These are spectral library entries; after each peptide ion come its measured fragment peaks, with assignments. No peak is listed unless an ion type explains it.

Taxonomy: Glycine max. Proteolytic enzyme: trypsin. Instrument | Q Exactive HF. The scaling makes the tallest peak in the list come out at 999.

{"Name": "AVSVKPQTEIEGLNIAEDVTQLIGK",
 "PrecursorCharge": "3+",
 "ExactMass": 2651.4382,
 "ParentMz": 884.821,
 "mass": [1300.699, 1239.655, 1186.660, 1182.629, 1073.576, 1053.591, 1002.531, 940.506, 873.500, 790.428, 659.410, 620.329, 591.829, 558.362, 527.296, 470.762, 456.207, 430.303, 414.197, 343.199, 339.201, 317.218, 316.113, 300.153, 282.142, 258.144, 240.133, 230.113, 228.133, 226.118, 204.133, 201.122, 200.138, 187.106],
 "abundance": [87, 175, 188, 103, 999, 251, 384, 296, 255, 77, 224, 94, 58, 67, 67, 60, 77, 254, 51, 57, 333, 214, 71, 81, 50, 72, 226, 73, 220, 100, 542, 42, 93, 48],
 "ion": ["y12", "b12", "y11", "b11", "y10", "b10", "y9", "b9", "y8", "b15²⁺", "y6", "b12²⁺", "b11²⁺", "y5", "b10²⁺", "b9²⁺", "internal PQTE", "y4", "internal EGLN", "internal TQL", "b4-H2O", "y3", "internal AED", "internal IEG", "internal IEG-H2O", "b3", "b3-H2O", "internal QT", "internal LN", "internal PQ", "y2", "internal VT", "internal LN-CO", "y2-NH3"]}
Posterior probability: 0.99

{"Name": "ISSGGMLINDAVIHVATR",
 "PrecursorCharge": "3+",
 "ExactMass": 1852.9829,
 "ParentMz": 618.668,
 "mass": [1321.755, 1208.675, 1095.586, 1078.568, 981.545, 866.521, 795.483, 696.413, 605.345, 604.840, 583.331, 548.298, 533.241, 515.226, 491.276, 446.273, 414.199, 400.183, 347.204, 343.161, 333.124, 302.152, 301.113, 292.169, 289.116, 270.144, 246.091, 245.132, 230.077, 228.134, 227.174, 217.136, 202.082, 201.123, 199.180, 187.071, 183.113, 175.119, 173.128, 171.112, 143.117],
 "abundance": [177, 573, 999, 140, 383, 479, 409, 904, 158, 128, 817, 201, 124, 108, 100, 430, 167, 115, 454, 119, 259, 155, 226, 129, 129, 143, 173, 143, 171, 300, 155, 134, 363, 483, 412, 169, 298, 386, 596, 153, 158],
 "ion": ["y12", "y11", "y10", "y10-NH3", "y9", "y8", "y7", "y6", "y11²⁺+i", "y11²⁺", "y5", "y10²⁺", "b6", "b6-H2O", "y9²⁺", "y4", "internal INDA", "internal NDAV", "y3", "internal IND", "internal SGGM", "internal GML", "internal NDA", "y5²⁺", "internal SSGG", "b3-H2O", "internal GGM", "internal ML", "internal ND", "internal IN", "internal LI", "internal ML-CO", "internal SGG", "b2", "internal LI-CO", "internal DA", "b2-H2O", "y1", "a2", "internal AV", "internal AV-CO"]}
Posterior probability: 0.99

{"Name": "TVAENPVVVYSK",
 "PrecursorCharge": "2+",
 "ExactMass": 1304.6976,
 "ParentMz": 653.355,
 "mass": [1105.595, 791.469, 694.418, 595.343, 496.278, 410.239, 397.208, 396.236, 395.264, 315.130, 311.171, 296.197, 272.161, 244.093, 234.145, 216.135, 201.123, 201.087, 197.129, 173.128, 173.092, 171.112, 169.134, 147.113, 143.118, 136.076, 130.086, 129.103, 102.055],
 "abundance": [108, 141, 15, 82, 121, 61, 129, 23, 45, 59, 49, 94, 98, 52, 95, 17, 353, 92, 64, 999, 47, 83, 45, 70, 22, 192, 63, 142, 24],
 "ion": ["y10", "y7", "y6", "y5", "y4", "internal NPVV", "y3", "y7²⁺", "internal PVVV", "internal AEN", "internal NPV", "internal PVV", "b3", "internal EN", "y2", "y2-H2O", "b2", "internal AE", "internal PV", "a2", "internal AE-CO", "internal VA", "internal PV-CO", "y1", "internal VA-CO", "immonium Y", "y1-NH3", "y1-H2O", "immonium E"]}
Posterior probability: 0.99